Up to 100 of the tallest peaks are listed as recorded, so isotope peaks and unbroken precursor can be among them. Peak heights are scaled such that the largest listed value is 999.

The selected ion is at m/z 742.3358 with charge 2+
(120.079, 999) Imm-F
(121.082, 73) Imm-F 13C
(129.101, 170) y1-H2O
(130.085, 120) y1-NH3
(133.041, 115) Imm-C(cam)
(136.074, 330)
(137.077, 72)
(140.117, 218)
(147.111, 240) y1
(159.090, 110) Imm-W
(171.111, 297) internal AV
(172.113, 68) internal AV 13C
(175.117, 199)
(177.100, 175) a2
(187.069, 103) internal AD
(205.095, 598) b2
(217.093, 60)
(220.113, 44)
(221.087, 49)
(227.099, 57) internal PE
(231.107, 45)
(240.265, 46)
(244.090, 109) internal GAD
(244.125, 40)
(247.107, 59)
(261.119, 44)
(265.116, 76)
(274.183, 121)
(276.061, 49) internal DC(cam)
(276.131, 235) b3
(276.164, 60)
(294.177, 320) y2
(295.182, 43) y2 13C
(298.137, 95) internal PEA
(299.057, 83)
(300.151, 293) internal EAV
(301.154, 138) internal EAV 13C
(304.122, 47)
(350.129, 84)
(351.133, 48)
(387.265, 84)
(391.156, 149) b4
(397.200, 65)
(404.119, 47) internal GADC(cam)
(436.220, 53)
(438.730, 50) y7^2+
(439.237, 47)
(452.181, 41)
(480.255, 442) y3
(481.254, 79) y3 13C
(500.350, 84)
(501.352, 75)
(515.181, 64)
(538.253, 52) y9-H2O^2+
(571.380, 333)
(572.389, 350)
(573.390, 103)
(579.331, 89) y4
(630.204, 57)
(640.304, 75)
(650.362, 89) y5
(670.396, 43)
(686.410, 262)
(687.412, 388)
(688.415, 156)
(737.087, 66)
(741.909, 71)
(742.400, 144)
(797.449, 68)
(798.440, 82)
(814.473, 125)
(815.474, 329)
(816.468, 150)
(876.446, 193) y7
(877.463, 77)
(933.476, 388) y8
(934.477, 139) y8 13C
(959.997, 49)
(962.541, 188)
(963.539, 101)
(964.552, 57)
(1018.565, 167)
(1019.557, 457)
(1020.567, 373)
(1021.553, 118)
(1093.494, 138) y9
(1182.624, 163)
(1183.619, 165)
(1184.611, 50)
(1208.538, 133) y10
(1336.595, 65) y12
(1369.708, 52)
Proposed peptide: FGADC(cam)GPEAVWFK
ID confidence: very high, 99%
Backbone bonds with an ion: 11 of 12
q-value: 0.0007
Neutral mass: 1482.657 Da

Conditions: The sample: organism: Nicotiana benthamiana. The sample was digested using trypsin. Mass spectrometer Orbitrap Exploris 480, fragmentation HCD.